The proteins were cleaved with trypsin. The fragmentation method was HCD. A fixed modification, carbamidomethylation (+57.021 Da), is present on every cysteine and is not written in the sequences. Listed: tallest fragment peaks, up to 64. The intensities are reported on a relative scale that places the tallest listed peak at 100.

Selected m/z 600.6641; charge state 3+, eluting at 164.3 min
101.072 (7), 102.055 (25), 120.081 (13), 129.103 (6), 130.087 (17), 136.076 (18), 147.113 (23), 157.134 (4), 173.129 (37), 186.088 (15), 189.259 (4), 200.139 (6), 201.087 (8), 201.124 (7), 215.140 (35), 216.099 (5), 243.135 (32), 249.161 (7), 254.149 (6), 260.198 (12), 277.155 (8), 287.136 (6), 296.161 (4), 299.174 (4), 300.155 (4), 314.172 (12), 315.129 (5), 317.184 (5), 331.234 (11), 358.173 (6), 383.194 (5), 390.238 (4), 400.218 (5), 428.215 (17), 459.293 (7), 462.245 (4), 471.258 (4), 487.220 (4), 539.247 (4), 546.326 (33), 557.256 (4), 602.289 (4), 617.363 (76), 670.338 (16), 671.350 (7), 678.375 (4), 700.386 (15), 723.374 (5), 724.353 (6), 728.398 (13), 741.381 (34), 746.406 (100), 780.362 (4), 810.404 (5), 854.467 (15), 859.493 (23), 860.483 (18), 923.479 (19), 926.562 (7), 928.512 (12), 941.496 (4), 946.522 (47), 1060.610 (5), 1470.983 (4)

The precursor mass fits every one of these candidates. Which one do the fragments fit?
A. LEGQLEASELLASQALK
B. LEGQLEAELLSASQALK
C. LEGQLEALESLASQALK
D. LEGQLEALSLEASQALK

D, that is, LEGQLEALSLEASQALK.

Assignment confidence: 98%
Assigned peaks: y7 = 746.406; y6 = 617.363; y9 = 946.522; internal-LS-28 = 173.129; a2 = 215.140; b7 = 741.381; y5 = 546.326; b2 = 243.135; immonium E = 102.055; y8 = 859.493; y1 = 147.113; b9-18 = 923.479; b4 = 428.215; y1-17 = 130.087; b6 = 670.338; b8 = 854.467; internal-GQ = 186.088; y7-18 = 728.398; y9-18 = 928.512; y2 = 260.198; internal-LEA = 314.172; y3 = 331.234; internal-EA = 201.087; internal-LS = 201.124; immonium Q = 101.072; y4 = 459.293; internal-ASQA = 358.173; y1-18 = 129.103; internal-ASQ = 287.136; b7-17 = 724.353; b7-18 = 723.374; internal-EGQ = 315.129; internal-SQ = 216.099; a4 = 400.218; y13-17^2 = 678.375; b9 = 941.496; internal-LEA-18 = 296.161; internal-GQL = 299.174; b3 = 300.155